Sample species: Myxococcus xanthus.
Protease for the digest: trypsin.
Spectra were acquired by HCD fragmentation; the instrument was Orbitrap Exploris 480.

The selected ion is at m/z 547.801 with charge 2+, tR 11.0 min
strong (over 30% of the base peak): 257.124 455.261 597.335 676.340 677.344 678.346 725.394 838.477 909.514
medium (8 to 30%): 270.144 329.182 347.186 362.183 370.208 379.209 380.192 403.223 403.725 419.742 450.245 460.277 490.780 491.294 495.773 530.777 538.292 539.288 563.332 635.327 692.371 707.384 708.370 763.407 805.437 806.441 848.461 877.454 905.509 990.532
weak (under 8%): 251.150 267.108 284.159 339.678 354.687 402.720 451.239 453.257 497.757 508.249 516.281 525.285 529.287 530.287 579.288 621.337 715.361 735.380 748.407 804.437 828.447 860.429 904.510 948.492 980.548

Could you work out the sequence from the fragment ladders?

Taking the precursor at m/z 547.801 with its charge of 2+, we get a neutral mass of 1093.587 Da.

y series, read from the C-terminus, starting from water plus a proton (19.018):
y 460.277: +441.259 = a gap, left open
y 597.335: +137.058 = H
y 725.394: +128.059 = Q
y 838.477: +113.083 = L/I
y 909.514: +71.037 = A
y 980.548: +71.034 = A
MH+ minus the last y ion: 114.05 = N

b ladder (N-terminus first), start = proton (1.007):
b 257.124: +256.117 = maybe Q + Q
b 370.208: +113.084 = L/I
b 635.327: +265.119 = a gap (could be H + Q, in either order)
b 748.407: +113.080 = L/I
b 877.454: +129.047 = E
b 948.492: +71.038 = A
End of the b ladder to MH+ - H2O: 128.09 = K

This spectrum was matched to NAAIQHIEAK, which has a computed mass of 1093.588 Da. These steps cannot tell L from I.

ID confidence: very strong
Annotation:
ion	m/z
y4	460.277
y5	597.335
y6	725.394
y7	838.477
y7++	419.742
y8	909.514
y8++	455.261
y9	980.548
y9++	490.780
b3	257.124
b4	370.208
b6	635.327
b7	748.407
b8	877.454
b9	948.492
y3-H2O	329.182
y6-H2O	707.384
y6-NH3	708.370
y6-NH3++	354.687
b8-NH3	860.429
parent-NH3++	539.288
int HI	251.150
int HIE-H2O	362.183
int IQH	379.209
int HIE	380.192
int QHIE	508.249
Another precursor seems to contribute: TSVKPEQFR (2+, m/z 546.30): y3 450.245, y4 579.288, y5 676.340, y6 804.437, y8 990.532